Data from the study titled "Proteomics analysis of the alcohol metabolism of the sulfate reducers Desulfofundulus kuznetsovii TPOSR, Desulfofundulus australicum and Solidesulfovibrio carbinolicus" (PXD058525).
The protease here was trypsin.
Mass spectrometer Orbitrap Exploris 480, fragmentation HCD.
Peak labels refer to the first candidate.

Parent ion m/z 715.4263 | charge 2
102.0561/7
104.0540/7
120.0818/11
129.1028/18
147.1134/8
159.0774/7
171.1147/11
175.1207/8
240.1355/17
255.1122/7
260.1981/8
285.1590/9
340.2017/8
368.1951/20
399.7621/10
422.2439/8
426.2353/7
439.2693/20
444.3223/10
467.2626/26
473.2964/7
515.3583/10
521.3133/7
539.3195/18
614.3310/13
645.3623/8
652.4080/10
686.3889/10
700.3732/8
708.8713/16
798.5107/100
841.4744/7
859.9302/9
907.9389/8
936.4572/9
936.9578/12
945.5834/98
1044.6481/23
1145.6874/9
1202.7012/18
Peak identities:
m/z 147.11: y1
m/z 260.20: y2
m/z 444.32: y4
m/z 515.36: y5
m/z 798.51: y8
m/z 399.76: y8++
m/z 945.58: y9
m/z 473.30: y9++
m/z 1044.65: y10
m/z 1145.69: y11
m/z 1202.70: y12
m/z 285.16: b4
m/z 129.10: y1-H2O
m/z 368.20: b5-H2O
m/z 467.26: b6-H2O
m/z 614.33: b7-H2O
m/z 159.08: int(GT)
m/z 171.11: int(GI)
m/z 426.24: int(PSVAA)
m/z 539.32: int(PSVAAL)
m/z 120.08: immonium F
Proposed peptide: GGIGTVFPSVAALIK
Estimated probability: 99%
Chemical formula: C67H112N16O18
Matched intensity: 70%
Bonds covered: 9 of 14
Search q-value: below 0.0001
Protein match: Isoprenoid biosynthesis protein ElbB (C3Y92_10015, A0A4V0YQU7)
Location: 107-121
Precursor neutral mass: 1428.838 Da